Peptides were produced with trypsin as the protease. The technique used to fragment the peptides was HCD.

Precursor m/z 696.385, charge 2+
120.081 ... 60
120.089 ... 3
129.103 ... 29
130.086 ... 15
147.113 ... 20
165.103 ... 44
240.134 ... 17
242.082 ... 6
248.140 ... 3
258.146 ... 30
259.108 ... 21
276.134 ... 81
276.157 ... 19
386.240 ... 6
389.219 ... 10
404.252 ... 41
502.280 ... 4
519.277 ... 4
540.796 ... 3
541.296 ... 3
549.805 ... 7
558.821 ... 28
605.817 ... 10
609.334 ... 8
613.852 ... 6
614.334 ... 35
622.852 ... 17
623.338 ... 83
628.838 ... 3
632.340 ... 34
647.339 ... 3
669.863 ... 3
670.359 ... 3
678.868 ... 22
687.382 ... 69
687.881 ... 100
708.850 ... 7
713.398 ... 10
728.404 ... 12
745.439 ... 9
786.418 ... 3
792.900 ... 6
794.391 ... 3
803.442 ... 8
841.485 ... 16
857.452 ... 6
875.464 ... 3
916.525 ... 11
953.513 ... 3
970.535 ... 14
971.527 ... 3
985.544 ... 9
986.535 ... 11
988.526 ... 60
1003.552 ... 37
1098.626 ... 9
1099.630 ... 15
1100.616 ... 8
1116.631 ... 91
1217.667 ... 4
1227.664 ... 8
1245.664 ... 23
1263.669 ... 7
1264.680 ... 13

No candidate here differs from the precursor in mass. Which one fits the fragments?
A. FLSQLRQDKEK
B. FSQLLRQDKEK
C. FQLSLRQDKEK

(C)

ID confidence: 99%
Peak identities: 687.881 precursor-17^2+ | 1116.631 b(9) | 623.338 b(10)^2+ | 276.134 b(2) | 687.382 precursor-18^2+ | 120.081 imm(F) | 988.526 b(8) | 404.252 y(3) | 1003.552 y(8) | 614.334 b(10)-18^2+ | 258.146 y(2)-18 | 129.103 y(1)-18 | 558.821 b(9)^2+ | 1245.664 b(10) | 259.108 b(2)-17 | 147.113 y(1) | 276.157 y(2) | 622.852 y(10)^2+ | 130.086 y(1)-17 | 1099.630 y(9)-17 | 728.404 b(6)-17 | 916.525 y(7) | 986.535 y(8)-17 | 389.219 b(3) | 1098.626 b(9)-18 | 745.439 b(6) | 985.544 y(8)-18 | 1227.664 b(10)-18 | 803.442 y(6) | 549.805 b(9)-18^2+ | 613.852 y(10)-18^2+ | 386.240 y(3)-18 | 519.277 y(4) | 1217.667 a(10) | 502.280 y(8)^2+ | 248.140 a(2) | 786.418 y(6)-17 | 647.339 y(5)